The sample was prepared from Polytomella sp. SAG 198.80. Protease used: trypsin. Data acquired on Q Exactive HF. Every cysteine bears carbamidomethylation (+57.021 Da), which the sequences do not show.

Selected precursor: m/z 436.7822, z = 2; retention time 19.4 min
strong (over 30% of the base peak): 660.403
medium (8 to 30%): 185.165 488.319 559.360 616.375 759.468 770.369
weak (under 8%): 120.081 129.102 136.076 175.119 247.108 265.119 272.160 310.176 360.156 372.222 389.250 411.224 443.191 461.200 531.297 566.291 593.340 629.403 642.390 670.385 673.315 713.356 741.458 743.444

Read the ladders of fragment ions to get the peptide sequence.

The precursor is at m/z 436.7822, its charge is 2+, and its neutral mass is 871.550 Da.

Reading the y ions from the C-terminus, with water plus a proton (19.018) as the start:
y1 175.119: +156.101 = R
y3 389.250: +214.131 = tentatively L/I + T, order unknown
y4 488.319: +99.069 = V
y5 559.360: +71.041 = A
y6 660.403: +101.043 = T
y7 759.468: +99.065 = V
End of the y ladder to MH+: 113.09 = L/I

Sequence with mass gaps: LVTAV[214.131]R. Leu and Ile weigh the same, so both are written L.

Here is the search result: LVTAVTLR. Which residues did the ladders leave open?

- TL: calculated 214.132, observed 214.131
Its calculated mass is 871.549 Da, and the precursor gives 871.550.

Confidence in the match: confident
Marked peaks: y(1) 175.119, y(3) 389.250, y(4) 488.319, y(5) 559.360, y(6) 660.403, y(7) 759.468, y(3)-NH3 372.222, y(6)-H2O 642.390, y(7)-H2O 741.458, a(2) 185.165, internal VTA 272.160